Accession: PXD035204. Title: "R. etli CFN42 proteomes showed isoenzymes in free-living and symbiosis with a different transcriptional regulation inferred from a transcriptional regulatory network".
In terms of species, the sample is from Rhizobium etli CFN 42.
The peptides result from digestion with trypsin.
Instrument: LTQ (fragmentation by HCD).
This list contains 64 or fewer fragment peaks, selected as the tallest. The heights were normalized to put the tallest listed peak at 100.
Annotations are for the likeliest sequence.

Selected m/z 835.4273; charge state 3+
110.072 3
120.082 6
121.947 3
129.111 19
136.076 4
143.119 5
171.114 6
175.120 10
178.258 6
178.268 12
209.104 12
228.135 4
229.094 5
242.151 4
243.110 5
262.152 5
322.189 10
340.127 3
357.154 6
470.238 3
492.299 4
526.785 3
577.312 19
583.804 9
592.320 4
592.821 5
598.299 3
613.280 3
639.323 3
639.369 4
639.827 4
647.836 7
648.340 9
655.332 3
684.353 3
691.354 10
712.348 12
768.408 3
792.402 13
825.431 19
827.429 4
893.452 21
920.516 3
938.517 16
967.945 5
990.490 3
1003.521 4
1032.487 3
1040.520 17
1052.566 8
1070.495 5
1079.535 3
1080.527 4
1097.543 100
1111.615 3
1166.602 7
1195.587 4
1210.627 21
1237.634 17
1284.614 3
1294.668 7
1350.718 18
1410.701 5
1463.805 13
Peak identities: 175.120 (y1 +R), 262.152 (y2 +S), 577.312 (y5 +PAF), 691.354 (y6 +N), 792.402 (y7 +T), 893.452 (y8 +T), 1040.520 (y9 +F), 1097.543 (y10 +G), 1210.627 (y11 +I), 171.114 (b2 +VA), 228.135 (b3 +G), 613.280 (b6 +TM(ox)H), 712.348 (b7 +V), 825.431 (b8 +I), 938.517 (b9 +I), 1052.566 (b10 +N), 526.785 (b10(2+)), 1166.602 (b11 +N), 583.804 (b11(2+)), 1294.668 (b12 +Q), 647.836 (b12(2+)), 1079.535 (y10-H2O), 920.516 (b9-H2O), 639.323 (b12-NH3(2+)), 143.119 (a2), 684.353 (a7), 229.094 (int NN), 242.151 (int QI), 243.110 (int NQ), 357.154 (int NNQ), 470.238 (int INNQ), 110.072 (immonium H), 120.082 (immonium F), 639.827 (b12-NH3(2+) M+1), 648.340 (b12(2+) M+1)
Sequences that fit:
1. VAGTM(ox)HVIINNQIGFTTNPAFSR (fairly high)
Mods: oxidation on M5; Chemical formula: C110H174N32O33S; Calculated mass: 2503.2642 Da; Share of listed intensity explained: 67%; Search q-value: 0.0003; Protein match: 2-oxoglutarate dehydrogenase E1 component (sucA, Q2K3F2); Protein positions: 425-447; Taxon: Rhizobium etli; Precursor neutral mass: 2503.260 Da